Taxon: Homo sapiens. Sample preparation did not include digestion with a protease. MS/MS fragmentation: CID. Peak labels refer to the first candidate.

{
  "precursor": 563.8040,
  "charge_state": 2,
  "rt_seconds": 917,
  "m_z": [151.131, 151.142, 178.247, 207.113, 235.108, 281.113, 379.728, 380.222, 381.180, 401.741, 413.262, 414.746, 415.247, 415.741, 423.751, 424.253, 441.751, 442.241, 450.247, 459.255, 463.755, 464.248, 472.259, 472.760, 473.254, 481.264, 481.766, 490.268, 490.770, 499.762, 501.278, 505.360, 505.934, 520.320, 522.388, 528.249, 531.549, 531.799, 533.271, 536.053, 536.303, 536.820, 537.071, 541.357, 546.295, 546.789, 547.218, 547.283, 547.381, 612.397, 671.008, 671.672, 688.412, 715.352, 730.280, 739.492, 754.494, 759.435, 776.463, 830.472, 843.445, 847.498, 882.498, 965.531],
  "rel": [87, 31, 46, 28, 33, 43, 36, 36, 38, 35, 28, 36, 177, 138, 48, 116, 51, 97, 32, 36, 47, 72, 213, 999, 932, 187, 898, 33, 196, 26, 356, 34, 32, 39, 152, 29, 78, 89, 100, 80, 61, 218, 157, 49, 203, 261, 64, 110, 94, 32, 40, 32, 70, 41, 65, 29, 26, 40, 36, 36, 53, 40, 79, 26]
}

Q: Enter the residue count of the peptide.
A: It has 9 residues.

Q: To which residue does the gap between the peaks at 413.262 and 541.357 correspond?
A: The gap equals 128.095 and corresponds to lysine (K), which has a residue mass of 128.095.

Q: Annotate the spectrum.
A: 281.113 y2 +DF; 413.262 b3 +QRK; 541.357 b4 +K; 612.397 b5 +A; 423.751 b7^2 +YA; 481.264 b8^2 +D; 490.770 y8-18^2; 414.746 b7-18^2; 472.259 b8-18^2

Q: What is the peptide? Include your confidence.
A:
1. QRKKAYADF (confidence 98%)

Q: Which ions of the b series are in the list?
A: b3, b4, b5, b7 and b8.

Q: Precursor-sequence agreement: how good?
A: The expected m/z is 563.8038, making the error +0.3 ppm.